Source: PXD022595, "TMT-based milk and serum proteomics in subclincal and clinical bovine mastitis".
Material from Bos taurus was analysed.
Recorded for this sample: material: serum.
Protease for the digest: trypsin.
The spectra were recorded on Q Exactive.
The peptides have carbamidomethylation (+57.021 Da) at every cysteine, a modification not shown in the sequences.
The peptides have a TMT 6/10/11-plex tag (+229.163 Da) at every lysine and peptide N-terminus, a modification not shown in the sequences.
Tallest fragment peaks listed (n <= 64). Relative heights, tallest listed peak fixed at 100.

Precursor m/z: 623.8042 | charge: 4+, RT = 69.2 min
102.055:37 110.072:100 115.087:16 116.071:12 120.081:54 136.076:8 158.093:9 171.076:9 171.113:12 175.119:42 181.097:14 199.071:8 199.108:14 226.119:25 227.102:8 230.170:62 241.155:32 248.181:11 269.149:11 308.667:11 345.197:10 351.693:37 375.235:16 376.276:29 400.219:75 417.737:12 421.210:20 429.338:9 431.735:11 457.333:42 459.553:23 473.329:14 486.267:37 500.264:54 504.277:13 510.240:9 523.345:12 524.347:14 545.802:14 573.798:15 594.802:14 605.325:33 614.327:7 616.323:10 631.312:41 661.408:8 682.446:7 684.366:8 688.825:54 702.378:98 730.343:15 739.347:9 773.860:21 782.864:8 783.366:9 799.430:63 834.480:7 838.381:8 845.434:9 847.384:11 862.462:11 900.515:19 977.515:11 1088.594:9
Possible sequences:
- N[+0.9840]RDFVHFDDTSEPPTETVR - very high
Mods: deamidation on N1
Matched intensity: 75%
Bonds covered: 15 of 18
From protein: Alpha-2-macroglobulin (A2M, Q7SIH1)
Protein positions: 716-734
Protein's organism: Bos taurus
Neutral mass: 2491.188 Da
Residues whose order the peaks leave open: R2-D3, F4-V5, T17-V18
Ions assigned: 110.072 imm(H) | 702.378 y6+ | 400.219 y7++ | 799.430 y7+ | 230.170 cleaved tag | 500.264 b6++ | 688.825 b9++ | 120.081 imm(F) | 175.119 y1+ | 631.312 b8++ | 102.055 imm(E) | 351.693 y6++ | 486.267 y4-H2O+ | 605.325 y5+ | 459.553 b9+++ | 773.860 b11-H2O++ | 421.210 b8+++ | 375.235 y3+ | 730.343 b10-H2O++ | 573.798 b7++ | 199.108 internal-PT | 181.097 internal-PT-H2O | 504.277 y4+ | 171.113 internal-PT-CO | 431.735 b5++ | 847.384 b12++ | 308.667 b3++ | 862.462 b5+ | 345.197 b1+ | 616.323 b3+ | 739.347 b10++ | 845.434 b5-NH3+ | 783.366 b11++ 13C | 158.093 y1-NH3+ | 838.381 b12-H2O++ | 782.864 b11++ | 227.102 internal-EP | 684.366 y6-H2O+